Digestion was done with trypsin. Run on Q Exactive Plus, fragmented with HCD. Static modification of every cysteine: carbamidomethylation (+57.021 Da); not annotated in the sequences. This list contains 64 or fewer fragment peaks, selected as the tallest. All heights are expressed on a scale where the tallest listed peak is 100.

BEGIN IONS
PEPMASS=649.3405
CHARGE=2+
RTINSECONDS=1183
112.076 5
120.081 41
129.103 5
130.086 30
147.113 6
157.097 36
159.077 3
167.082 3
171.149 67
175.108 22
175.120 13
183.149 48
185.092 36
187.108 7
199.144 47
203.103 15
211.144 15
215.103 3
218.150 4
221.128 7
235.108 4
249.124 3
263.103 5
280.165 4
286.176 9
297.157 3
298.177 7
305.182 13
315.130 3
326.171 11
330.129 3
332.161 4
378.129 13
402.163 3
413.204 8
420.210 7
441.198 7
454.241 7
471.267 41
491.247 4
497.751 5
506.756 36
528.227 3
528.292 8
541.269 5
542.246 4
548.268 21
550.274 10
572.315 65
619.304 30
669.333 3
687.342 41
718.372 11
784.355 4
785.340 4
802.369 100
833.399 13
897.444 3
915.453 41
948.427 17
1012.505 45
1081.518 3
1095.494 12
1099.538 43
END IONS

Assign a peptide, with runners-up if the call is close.
VVSPIDDTPAQR [confident]

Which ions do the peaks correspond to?
* 157.097 = SP-28 internal
* 167.082 = SP-18 internal
* 171.149 = a2
* 175.120 = y1
* 183.149 = PI-28 internal
* 185.092 = SP internal
* 187.108 = VS internal
* 199.144 = b2
* 211.144 = PI internal
* 280.165 = SPI-18 internal
* 286.176 = b3
* 297.157 = PAQ internal
* 298.177 = SPI internal
* 326.171 = PID internal
* 413.204 = SPID internal
* 441.198 = PIDD internal
* 454.241 = y4-17
* 471.267 = y4
* 497.751 = y9-18(2+)
* 506.756 = y9(2+)
* 541.269 = y10-18(2+)
* 542.246 = PIDDT internal
* 550.274 = y10(2+)
* 572.315 = y5
* 669.333 = y6-18
* 687.342 = y6
* 784.355 = y7-18
* 785.340 = y7-17
* 802.369 = y7
* 897.444 = y8-18
* 915.453 = y8
* 1012.505 = y9
* 1081.518 = y10-18
* 1099.538 = y10
Looks chimeric with: TTFDDVAGADSAK/2 at m/z 649.30, with y1 147.113, b2 203.103, y2 218.150, y3 305.182, y4 420.210, y5 491.247, y6 548.268, y7 619.304, y8 718.372, y9 833.399, y10 948.427, y11 1095.494